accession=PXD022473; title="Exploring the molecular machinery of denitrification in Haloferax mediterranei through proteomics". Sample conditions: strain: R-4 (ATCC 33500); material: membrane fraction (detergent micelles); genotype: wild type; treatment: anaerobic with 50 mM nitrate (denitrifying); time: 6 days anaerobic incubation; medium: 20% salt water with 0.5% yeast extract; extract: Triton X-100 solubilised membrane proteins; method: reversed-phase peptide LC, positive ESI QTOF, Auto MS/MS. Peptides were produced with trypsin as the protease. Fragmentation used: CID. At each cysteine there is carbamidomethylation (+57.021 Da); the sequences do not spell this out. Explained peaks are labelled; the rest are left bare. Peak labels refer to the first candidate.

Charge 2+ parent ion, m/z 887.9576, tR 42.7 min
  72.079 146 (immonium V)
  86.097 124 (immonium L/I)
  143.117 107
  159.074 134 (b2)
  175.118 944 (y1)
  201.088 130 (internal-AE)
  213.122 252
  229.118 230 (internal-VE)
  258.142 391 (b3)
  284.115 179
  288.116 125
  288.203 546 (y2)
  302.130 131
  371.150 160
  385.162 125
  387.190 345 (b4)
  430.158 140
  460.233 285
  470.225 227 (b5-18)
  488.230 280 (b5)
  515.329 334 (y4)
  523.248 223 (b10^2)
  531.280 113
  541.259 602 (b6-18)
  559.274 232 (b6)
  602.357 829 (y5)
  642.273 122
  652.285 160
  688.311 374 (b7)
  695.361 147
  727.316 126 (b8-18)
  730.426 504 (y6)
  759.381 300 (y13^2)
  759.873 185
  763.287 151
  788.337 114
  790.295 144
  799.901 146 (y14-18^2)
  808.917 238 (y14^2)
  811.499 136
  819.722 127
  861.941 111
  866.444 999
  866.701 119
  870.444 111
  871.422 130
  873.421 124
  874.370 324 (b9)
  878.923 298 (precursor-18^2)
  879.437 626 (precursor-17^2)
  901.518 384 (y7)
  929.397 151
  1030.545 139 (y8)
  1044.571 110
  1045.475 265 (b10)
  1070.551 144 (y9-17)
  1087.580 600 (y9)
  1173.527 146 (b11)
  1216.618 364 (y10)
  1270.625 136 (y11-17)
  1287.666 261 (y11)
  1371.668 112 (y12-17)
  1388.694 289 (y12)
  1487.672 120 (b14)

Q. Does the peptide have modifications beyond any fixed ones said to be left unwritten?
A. Yes, as follows: carbamylation on K10.

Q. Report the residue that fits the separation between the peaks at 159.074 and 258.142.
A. The difference is 99.068, which corresponds to valine (V), residue mass 99.068.

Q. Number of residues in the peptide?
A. 16 residues in total.

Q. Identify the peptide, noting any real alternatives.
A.
1) SAVETAEGEK(+43.01)QSNIIR [probable, 90%]

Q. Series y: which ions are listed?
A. y1, y2, y4, y5, y6, y7, y8, y9, y10, y11, y12, y13 and y14.

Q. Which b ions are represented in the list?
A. b2, b3, b4, b5, b6, b7, b9, b10, b11 and b14.